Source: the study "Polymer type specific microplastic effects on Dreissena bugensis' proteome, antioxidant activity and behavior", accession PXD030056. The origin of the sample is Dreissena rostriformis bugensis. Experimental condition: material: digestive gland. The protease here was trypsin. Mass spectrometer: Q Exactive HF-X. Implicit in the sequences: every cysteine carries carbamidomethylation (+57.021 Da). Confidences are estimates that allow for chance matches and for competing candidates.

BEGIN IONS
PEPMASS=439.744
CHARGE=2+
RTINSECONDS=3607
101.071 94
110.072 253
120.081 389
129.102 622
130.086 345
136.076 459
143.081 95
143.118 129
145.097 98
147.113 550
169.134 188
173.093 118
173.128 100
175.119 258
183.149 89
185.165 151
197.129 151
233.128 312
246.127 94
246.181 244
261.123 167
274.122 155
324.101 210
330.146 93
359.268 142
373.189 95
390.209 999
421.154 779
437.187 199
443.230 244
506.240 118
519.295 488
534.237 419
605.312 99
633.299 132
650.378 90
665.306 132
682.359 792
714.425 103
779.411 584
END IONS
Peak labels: 129.102 y1-H2O; 130.086 y1-NH3; 136.076 imm Y; 147.113 y1; 169.134 a2; 197.129 b2; 233.128 internal-PY-CO; 246.127 internal-CI-CO; 246.181 y2; 261.123 internal-PY; 274.122 internal-CI; 324.101 internal-YC; 359.268 y3; 373.189 internal-CIV; 390.209 y6 2+; 421.154 internal-PYC; 437.187 internal-YCI; 519.295 y4; 534.237 internal-PYCI; 682.359 y5; 779.411 y6
Top candidate: VPYCIVK - 99%
Modified residues: only the fixed ones
Elemental formula: C41H67N9O10S
Explained intensity: 74%
Bond coverage: 6 of 6
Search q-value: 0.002
Protein match: 60S ribosomal protein L7a (DPMN_156138, A0A9D4J7A4)
Position in protein: 179-185
Measured neutral mass: 877.473 Da
Peptide ends: one end was not made by the enzyme
Order not shown by the fragments: none